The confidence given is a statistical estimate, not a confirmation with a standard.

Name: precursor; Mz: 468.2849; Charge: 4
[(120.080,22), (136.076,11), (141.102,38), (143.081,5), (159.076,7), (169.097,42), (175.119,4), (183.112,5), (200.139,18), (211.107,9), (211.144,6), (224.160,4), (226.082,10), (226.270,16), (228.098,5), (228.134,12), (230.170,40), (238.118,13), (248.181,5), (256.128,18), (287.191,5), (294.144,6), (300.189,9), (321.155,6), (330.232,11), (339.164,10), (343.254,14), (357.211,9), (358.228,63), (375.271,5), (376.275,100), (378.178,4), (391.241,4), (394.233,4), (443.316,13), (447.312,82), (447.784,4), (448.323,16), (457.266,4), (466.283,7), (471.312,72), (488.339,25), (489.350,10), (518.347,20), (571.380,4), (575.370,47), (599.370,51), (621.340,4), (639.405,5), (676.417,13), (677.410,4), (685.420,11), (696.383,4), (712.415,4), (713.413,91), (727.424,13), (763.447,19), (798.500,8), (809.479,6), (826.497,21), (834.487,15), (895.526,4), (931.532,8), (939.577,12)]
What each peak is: 376.275 is y1 +K[TMT6plex], 447.312 is y2 +A, 224.160 is y2++, 518.347 is y3 +A, 575.370 is y4 +G, 676.417 is y5 +T, 763.447 is y6 +S, 834.487 is y7 +A, 931.532 is y8 +P, 287.191 is b1 +[TMT6plex]-G, 358.228 is b2 +A, 471.312 is b3 +L, 599.370 is b4 +Q, 713.413 is b5 +N, 826.497 is b6 +I, 939.577 is b7 +I, 457.266 is y8-H2O++, 696.383 is b5-NH3, 330.232 is a2, 443.316 is a3, 685.420 is a5, 798.500 is a6, 141.102 is int(PA-CO), 143.081 is int(AA), 159.076 is int(AS), 169.097 is int(PA), 200.139 is int(NI-CO), 211.144 is int(IP), 228.134 is int(NI), 238.118 is int(PAS-H2O), 256.128 is int(PAS), 230.170 is tag ion
Matches:
1) [TMT6plex]-GALQNIIPASTGAAK[TMT6plex] (prob. 99%)
PTMs: a TMT 6/10/11-plex tag on the N-terminus and a TMT 6/10/11-plex tag on K15; Elemental formula: C77[13C]8H146N20[15N]2O24; Theoretical neutral mass: 1869.1089 Da; Precursor error: +0.8 ppm; Explained intensity: 77%; Cleavages seen: 14 of 14; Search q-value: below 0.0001; Protein's organism: Homo sapiens; Observed mass: 1869.110 Da

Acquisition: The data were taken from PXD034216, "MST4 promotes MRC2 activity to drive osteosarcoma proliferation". The sample was taken from Homo sapiens. Conditions of this sample: strain: SaOS-2; material: osteosarcoma cells; tmt mix: MST4 overexpression and empty vector control, three replicates each. Proteins were proteolysed with trypsin. Peptides were fragmented with HCD and the spectra were recorded on Orbitrap Fusion.